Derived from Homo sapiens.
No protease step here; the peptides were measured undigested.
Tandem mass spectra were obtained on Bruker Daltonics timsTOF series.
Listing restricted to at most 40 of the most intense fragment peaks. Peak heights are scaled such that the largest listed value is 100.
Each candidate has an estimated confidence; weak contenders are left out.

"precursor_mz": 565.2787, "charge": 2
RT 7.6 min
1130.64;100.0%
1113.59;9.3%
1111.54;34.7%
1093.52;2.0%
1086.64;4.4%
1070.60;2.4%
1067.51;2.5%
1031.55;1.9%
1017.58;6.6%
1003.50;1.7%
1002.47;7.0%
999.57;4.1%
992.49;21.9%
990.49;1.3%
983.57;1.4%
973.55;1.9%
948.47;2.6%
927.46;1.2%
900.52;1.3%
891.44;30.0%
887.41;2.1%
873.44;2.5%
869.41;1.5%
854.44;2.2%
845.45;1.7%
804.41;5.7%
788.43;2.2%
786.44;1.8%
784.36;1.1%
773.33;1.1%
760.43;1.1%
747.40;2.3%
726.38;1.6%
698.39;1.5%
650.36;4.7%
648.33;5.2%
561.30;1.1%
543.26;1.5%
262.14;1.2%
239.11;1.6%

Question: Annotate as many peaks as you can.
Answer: 239.11 -> b2 | 262.14 -> y2 | 561.30 -> y5 | 648.33 -> y6 | 747.40 -> y7 | 804.41 -> y8 | 873.44 -> y9-H2O | 891.44 -> y9 | 992.49 -> y10

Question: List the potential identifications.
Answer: {"HTSGVSLGESR": "near certain"}

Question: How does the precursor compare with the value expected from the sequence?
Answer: m/z calculated: 565.2835. Resulting error: -8.4 ppm.

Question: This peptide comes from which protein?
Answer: Single Ig IL-1-related receptor (SIGIRR, Q6IA17), residues 371 to 381.

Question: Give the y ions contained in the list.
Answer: y2, y5, y6, y7, y8, y9 and y10.

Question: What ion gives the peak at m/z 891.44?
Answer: Ion: y9. m/z: 891.44. Corresponds to the last 9 residues (SGVSLGESR), charge 1+.